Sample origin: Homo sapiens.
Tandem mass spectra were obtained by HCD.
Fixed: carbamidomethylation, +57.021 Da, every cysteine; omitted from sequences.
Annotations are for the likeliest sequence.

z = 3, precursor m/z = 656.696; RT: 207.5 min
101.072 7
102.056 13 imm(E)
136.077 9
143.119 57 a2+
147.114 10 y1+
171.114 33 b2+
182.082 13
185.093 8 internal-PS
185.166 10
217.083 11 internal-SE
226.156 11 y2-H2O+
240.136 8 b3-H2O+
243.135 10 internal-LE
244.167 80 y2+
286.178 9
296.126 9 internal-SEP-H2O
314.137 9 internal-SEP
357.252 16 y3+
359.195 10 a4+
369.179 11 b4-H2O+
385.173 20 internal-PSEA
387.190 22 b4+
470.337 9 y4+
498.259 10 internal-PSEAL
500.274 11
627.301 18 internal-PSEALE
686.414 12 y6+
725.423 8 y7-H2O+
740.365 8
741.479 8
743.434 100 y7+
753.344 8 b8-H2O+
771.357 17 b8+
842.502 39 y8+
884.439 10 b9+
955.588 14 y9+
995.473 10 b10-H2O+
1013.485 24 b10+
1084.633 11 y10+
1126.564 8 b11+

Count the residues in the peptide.
A total of 19 residues.

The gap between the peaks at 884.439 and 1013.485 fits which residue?
Observed difference: 129.046. Matching residue: glutamate (E). Residue mass: 129.043.

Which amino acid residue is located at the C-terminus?
Lysine (K)

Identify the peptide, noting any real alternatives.
AVSEPSEALELVGTDILPK
Estimated confidence: 99%

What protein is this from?
Immunoglobulin superfamily member 1 (IGSF1, Q8N6C5), residues 667 to 685.

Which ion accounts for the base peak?
At m/z 743.434: y7+, corresponding to the last 7 residues (GTDILPK), charge 1+.

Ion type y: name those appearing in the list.
y1, y2, y3, y4, y6, y7, y8, y9 and y10.

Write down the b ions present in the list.
b2, b4, b8, b9, b10 and b11.